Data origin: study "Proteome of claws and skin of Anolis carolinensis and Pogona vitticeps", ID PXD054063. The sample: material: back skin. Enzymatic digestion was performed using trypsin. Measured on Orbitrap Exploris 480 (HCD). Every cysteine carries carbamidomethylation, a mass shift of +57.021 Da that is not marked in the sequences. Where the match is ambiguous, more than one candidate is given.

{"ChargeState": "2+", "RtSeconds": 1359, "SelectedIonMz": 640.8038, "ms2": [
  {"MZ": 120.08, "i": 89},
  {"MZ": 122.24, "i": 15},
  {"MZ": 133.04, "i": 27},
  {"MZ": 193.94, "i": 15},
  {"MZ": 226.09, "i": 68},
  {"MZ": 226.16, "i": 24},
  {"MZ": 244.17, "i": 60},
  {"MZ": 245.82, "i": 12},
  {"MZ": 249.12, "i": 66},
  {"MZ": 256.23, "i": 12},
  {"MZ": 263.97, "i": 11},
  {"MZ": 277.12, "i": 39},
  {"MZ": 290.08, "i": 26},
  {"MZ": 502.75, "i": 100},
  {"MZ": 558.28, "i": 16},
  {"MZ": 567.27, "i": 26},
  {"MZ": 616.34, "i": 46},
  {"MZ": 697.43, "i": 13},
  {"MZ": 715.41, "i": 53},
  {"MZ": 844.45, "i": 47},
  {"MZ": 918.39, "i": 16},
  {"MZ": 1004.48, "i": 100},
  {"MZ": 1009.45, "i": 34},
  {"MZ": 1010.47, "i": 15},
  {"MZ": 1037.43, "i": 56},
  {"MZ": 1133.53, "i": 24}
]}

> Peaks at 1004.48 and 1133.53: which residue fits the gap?
The distance between the peaks is 129.05, which fits the residue mass of glutamate (E), 129.04.

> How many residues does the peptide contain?
A total of 10 residues.

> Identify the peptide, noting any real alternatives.
FECEVSREPK
Certainty: 99%
Could also be: -

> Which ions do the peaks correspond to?
imm F = 120.08 | imm C(cam) = 133.04 | y2-H2O = 226.16 | y2 = 244.17 | a2 = 249.12 | b2 = 277.12 | int(EC) = 290.08 | y8 2+ = 502.75 | y9 2+ = 567.27 | y5 = 616.34 | y6 = 715.41 | y7 = 844.45 | y8 = 1004.48 | b8 = 1037.43 | y9 = 1133.53

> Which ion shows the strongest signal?
m/z 1004.48 represents y8, namely the last 8 residues (CEVSREPK), charge 1+.